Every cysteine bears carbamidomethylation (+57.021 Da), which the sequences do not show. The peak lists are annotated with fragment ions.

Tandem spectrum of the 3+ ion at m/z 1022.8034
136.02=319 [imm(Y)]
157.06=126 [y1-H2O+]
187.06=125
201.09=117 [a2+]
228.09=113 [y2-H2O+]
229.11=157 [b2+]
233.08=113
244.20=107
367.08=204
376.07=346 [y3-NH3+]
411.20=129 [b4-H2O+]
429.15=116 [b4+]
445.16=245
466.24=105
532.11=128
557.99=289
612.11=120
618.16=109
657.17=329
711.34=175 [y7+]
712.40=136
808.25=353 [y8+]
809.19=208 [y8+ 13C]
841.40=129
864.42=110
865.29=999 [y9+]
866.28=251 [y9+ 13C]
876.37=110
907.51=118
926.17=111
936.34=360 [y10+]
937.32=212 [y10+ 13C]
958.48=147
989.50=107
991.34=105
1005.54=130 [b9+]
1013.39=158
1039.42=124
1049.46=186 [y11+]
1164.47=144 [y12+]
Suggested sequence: IDVTINDAYDGSYAGSPYDLAGPSGSSFAR - 90%
PTMs: none
Theoretical neutral mass: 3065.3890 Da
Mass error: -0.2 ppm
Intensity explained: 58%
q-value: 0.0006
Protein: Polycomb protein Su(z)12 (Su(z)12, Q9NJG9)
Observed mass: 3065.388 Da
Residues the ladder does not order: I1-D2, V3-T4, I5-Y9, D10-Y18, S24-R30

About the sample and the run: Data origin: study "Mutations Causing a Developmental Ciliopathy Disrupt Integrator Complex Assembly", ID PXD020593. Species in the dataset: Drosophila melanogaster and Homo sapiens. Protease: trypsin. Tandem mass spectra were obtained on Orbitrap Fusion. Low-resolution MS/MS; allow 0.5 m/z on fragment masses.